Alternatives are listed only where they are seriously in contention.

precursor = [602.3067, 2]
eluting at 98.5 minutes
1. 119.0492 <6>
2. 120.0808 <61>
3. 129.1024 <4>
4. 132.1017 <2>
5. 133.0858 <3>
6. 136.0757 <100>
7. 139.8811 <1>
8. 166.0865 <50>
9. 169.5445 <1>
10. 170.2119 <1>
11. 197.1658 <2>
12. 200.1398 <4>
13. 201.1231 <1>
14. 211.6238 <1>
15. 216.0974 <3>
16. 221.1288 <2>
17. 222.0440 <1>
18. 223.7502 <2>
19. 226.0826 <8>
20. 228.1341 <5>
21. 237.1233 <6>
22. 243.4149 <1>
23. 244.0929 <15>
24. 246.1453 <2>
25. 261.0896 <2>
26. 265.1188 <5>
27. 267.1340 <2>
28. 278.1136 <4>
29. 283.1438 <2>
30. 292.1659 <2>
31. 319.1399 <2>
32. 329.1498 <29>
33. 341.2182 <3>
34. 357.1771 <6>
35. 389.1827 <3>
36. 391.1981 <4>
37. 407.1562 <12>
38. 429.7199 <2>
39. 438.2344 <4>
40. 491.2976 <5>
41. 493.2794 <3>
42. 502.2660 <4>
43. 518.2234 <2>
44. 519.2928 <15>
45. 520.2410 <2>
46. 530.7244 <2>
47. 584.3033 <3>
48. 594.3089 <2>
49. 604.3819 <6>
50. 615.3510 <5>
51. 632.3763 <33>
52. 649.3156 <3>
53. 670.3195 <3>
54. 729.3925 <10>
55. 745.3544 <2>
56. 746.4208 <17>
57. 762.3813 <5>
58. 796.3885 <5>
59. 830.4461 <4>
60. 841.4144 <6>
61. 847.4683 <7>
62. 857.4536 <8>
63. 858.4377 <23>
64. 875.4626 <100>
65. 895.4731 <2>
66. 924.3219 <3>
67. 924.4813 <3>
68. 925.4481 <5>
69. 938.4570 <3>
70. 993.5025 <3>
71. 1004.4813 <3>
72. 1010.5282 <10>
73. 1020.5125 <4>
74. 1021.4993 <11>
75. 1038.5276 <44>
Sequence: KYNLINEYF (99%)
Modifications: none | Molecular formula: C58H82N12O16 | Error: +1.4 ppm | Bond coverage: 6 of 8 | Protein match: Heparan sulfate 2-O-sulfotransferase 1 (HS2ST1, Q7LGA3) | Position in protein: 241-249 | Protein's organism: Homo sapiens | Residues the ladder does not order: K1-Y2, N3-L4
Annotation: 120.0808: immonium F, 136.0757: immonium Y, 166.0865: y1, 200.1398: internal NL-CO, 216.0974: internal NE-CO, 226.0826: internal NE-H2O, 228.1341: internal NL, 244.0929: internal NE, 278.1136: internal YN, 292.1659: b2, 329.1498: y2, 341.2182: internal NLI, 357.1771: internal INE, 389.1827: b3-NH3, 391.1981: internal YNL, 407.1562: internal NEY, 429.7199: b7-NH3++, 438.2344: b7++, 491.2976: a4, 502.2660: b4-NH3, 519.2928: b4, 520.2410: internal INEY, 604.3819: a5, 615.3510: b5-NH3, 632.3763: b5, 729.3925: b6-NH3, 746.4208: b6, 847.4683: a7, 857.4536: b7-H2O, 858.4377: b7-NH3, 875.4626: b7, 1010.5282: a8, 1020.5125: b8-H2O, 1021.4993: b8-NH3, 1038.5276: b8

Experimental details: Source organism: Homo sapiens. Experimental condition: material: primary tumor tissue (large intestine); clinical group: colorectal adenocarcinoma; extract: HLA class I peptides (W6/32 immunoprecipitation). These peptides were analyzed without prior protease digestion. Which instrument? Orbitrap Ascend.